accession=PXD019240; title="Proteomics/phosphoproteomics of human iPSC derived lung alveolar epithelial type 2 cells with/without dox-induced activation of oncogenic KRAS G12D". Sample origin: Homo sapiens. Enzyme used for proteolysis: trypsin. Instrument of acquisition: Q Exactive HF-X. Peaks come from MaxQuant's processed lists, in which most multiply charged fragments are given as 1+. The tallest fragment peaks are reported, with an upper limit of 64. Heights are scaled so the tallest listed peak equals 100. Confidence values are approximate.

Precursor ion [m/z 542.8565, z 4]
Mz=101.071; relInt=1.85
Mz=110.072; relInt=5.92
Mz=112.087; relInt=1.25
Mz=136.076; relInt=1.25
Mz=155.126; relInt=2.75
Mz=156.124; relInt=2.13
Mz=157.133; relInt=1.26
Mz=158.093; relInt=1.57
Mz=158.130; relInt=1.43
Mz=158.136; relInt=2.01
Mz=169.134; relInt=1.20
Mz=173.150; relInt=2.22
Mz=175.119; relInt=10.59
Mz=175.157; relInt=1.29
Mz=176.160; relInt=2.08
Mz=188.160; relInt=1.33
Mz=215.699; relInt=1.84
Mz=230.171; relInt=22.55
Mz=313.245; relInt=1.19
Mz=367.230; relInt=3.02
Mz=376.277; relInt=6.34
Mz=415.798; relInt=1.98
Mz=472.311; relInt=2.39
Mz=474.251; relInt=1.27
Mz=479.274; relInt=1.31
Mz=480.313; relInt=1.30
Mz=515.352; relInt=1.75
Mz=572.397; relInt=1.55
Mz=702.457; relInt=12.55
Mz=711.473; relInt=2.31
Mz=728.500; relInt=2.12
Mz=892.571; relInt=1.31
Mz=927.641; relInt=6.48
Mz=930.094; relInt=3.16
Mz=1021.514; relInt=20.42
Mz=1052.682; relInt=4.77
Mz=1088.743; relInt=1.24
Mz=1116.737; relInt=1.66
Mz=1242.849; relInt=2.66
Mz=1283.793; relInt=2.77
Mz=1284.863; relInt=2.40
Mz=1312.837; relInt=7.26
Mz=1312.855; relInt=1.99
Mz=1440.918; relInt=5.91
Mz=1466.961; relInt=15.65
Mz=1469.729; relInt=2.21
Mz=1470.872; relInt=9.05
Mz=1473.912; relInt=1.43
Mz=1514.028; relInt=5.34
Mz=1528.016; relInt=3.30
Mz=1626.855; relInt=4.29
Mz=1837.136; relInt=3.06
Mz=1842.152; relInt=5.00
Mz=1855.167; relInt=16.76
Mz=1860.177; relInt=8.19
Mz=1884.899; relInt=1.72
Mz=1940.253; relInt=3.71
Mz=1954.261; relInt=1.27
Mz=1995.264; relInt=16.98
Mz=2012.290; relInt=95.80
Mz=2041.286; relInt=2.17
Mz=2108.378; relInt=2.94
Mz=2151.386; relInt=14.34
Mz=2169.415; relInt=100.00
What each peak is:
y1 +R	175.119
y4 +PVK[+229.1629]	728.500
y7 +PVQ	1052.682
y9 +GK[+229.1629]	1466.961
b2 +[+229.1629]-K[+229.1629]D	702.457
b4 +GK[+229.1629]	1116.737
b6 +PV	1312.855
b7 +Q	1440.918
y1-NH3	158.093
y2-NH3	515.352
y4-NH3	711.473
a4	1088.743
a6	1284.863
imm(Q)	101.071
imm(R-NH3)	112.087
tag ion	230.171
Best hit: [+229.1629]-K[+229.1629]DGK[+229.1629]PVQPVK[+229.1629]R
Chance of being right: 0.90
Elemental formula: C87[13C]16H178N22[15N]4O23
Calculated monoisotopic mass: 2167.3976 Da
Precursor mass error: -0.3 ppm
Matched intensity: 19%
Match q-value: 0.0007
Species: Homo sapiens
Stretches of unproven order: K1-D2, G3-K4, P5-V6, P8-K10